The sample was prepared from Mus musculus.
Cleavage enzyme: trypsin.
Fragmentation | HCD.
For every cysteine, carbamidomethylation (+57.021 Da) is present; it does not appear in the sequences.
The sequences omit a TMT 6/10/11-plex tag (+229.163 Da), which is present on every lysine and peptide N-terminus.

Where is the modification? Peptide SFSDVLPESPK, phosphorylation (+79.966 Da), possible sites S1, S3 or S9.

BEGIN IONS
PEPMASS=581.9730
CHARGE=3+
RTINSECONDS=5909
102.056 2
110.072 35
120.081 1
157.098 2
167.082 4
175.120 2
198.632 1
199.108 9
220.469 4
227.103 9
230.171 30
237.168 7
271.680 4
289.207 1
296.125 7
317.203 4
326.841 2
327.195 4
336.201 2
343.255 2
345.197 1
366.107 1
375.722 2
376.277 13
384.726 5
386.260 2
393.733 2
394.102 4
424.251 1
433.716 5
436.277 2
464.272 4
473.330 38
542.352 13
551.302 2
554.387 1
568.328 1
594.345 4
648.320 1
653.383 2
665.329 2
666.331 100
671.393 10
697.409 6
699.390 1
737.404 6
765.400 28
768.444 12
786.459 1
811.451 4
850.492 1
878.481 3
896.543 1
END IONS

Ion(s) y5++ at 433.716, b4 at 666.331 and b5 at 765.400: match for S9, no match for S3. Localization to S9 is in line with y5++ at 433.716, b4 at 666.331 and b5 at 765.400; localization to S1 is not. The modification is located at S9, i.e. SFSDVLPES(ph)PK.

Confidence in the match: 99%
Peaks accounted for: 102.056 is E immonium; 120.081 is F immonium; 199.108 is int(PE-CO); 227.103 is int(PE); 230.171 is whole tag; 237.168 is y2++; 271.680 is y3-H3PO4++; 289.207 is a1; 317.203 is b1; 336.201 is y4-H3PO4++; 376.277 is y1; 384.726 is y5-H3PO4++; 394.102 is int(PES(ph)); 433.716 is y5++; 436.277 is a2; 464.272 is b2; 473.330 is y2; 542.352 is y3-H3PO4; 551.302 is b3; 648.320 is b4-H2O; 666.331 is b4; 671.393 is y4-H3PO4; 737.404 is a5; 765.400 is b5; 768.444 is y5-H3PO4; 850.492 is a6; 878.481 is b6